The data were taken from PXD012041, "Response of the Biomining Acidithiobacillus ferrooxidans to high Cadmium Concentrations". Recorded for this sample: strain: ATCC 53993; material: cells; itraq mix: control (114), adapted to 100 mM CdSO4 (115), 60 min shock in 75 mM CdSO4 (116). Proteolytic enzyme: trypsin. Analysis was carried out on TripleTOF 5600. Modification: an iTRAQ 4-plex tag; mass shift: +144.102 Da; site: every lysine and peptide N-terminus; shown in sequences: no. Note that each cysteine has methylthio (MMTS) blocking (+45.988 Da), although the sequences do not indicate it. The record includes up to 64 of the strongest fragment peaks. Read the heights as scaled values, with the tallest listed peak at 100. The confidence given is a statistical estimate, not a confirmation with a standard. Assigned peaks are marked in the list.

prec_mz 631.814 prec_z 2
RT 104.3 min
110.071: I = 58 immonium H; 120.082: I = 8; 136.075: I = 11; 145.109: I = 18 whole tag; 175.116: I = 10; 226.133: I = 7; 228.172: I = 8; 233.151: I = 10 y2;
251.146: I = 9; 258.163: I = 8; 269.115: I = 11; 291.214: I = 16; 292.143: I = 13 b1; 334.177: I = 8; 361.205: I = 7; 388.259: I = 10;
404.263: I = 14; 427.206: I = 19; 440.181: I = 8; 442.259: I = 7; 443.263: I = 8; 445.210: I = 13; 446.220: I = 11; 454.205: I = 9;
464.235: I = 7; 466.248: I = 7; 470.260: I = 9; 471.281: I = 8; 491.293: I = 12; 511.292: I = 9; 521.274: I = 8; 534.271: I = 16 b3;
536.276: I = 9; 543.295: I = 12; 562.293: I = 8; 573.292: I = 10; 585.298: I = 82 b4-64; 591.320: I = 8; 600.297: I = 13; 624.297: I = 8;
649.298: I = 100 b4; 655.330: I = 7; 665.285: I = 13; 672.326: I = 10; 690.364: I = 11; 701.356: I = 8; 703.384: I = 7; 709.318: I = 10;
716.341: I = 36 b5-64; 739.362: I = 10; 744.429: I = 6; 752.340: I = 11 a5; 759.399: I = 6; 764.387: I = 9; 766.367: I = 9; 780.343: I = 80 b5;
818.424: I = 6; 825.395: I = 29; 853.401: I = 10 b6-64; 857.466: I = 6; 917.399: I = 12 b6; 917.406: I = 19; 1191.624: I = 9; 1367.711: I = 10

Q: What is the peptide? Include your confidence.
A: M[+15.9949]LEDMHLTI (high)